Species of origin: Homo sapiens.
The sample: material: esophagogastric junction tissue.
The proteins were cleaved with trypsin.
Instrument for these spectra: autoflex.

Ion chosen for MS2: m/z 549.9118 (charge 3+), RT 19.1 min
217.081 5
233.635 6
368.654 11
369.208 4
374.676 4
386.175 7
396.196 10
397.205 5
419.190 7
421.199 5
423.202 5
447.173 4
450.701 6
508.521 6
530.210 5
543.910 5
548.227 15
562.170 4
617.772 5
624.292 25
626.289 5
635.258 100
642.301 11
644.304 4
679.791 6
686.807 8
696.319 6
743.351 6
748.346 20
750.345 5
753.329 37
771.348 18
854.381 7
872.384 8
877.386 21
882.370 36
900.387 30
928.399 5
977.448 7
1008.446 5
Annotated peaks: 217.081 -> SE internal | 374.676 -> y6²⁺ | 386.175 -> b6²⁺ | 396.196 -> b3-H2O | 419.190 -> y3 | 450.701 -> b7²⁺ | 530.210 -> y4-H2O | 543.910 -> parent-H2O³⁺ | 548.227 -> y4 | 617.772 -> y10²⁺ | 624.292 -> b5-H2O | 635.258 -> y5 | 642.301 -> b5 | 679.791 -> b11²⁺ | 686.807 -> y11-H2O²⁺ | 743.351 -> a6 | 748.346 -> y6 | 753.329 -> b6-H2O | 771.348 -> b6 | 877.386 -> y7 | 882.370 -> b7-H2O | 900.387 -> b7
Best hit: EQRPMEELSEEDR, confident
Modified residues: none | Monoisotopic mass: 1646.7206 Da | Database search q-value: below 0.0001 | From protein: Formin-like protein 1 (FMNL1, O95466) | Position in protein: 771-783 | Protein's organism: Homo sapiens | Observed mass: 1646.714 Da